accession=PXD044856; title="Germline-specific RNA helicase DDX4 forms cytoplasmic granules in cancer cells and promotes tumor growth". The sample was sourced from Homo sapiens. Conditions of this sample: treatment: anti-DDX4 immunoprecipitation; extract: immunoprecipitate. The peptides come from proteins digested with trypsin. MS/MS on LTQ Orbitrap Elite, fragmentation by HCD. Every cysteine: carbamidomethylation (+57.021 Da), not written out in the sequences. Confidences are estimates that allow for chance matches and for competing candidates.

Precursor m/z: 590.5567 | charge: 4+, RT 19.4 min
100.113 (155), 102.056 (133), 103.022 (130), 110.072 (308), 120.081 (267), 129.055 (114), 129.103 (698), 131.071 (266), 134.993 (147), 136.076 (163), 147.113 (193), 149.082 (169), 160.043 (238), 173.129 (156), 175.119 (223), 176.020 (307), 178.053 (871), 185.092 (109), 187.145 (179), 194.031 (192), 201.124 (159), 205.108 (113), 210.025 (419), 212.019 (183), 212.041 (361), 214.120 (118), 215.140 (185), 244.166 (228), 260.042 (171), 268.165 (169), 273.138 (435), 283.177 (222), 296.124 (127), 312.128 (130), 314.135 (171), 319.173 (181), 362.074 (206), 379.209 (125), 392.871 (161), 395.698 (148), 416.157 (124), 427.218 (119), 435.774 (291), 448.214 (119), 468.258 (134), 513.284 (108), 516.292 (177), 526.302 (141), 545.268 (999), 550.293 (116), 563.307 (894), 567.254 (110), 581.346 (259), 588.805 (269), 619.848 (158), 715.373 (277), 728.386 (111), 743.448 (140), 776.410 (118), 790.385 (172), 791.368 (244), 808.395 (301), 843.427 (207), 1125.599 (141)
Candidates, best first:
  QLHNSLDPSELPGKQGLPESGR - 0.90
Modified residues: none
Formula: C100H163N31O35
Theoretical neutral mass: 2358.1928 Da
Explained intensity: 41%
Source protein: Leucine zipper protein 1 (LUZP1, Q86V48)
Location: 1038-1059
Species: Homo sapiens
Measured neutral mass: 2358.198 Da
Labelled peaks: 102.056 (Imm-E) | 110.072 (Imm-H) | 175.119 (y1) | 268.165 (LPG internal) | 273.138 (y5^2) | 283.177 (PGK internal) | 296.124 (PSE-18 internal) | 314.135 (PSE internal) | 319.173 (y3) | 379.209 (b3) | 395.698 (b7-18^2) | 427.218 (PSEL internal) | 448.214 (y4) | 468.258 (PGKQG internal) | 545.268 (y5) | 563.307 (y11^2) | 619.848 (y12^2) | 715.373 (y7) | 776.410 (y15^2) | 790.385 (b7-18) | 791.368 (b7-17) | 808.395 (b7) | 843.427 (y8) | 1125.599 (y11)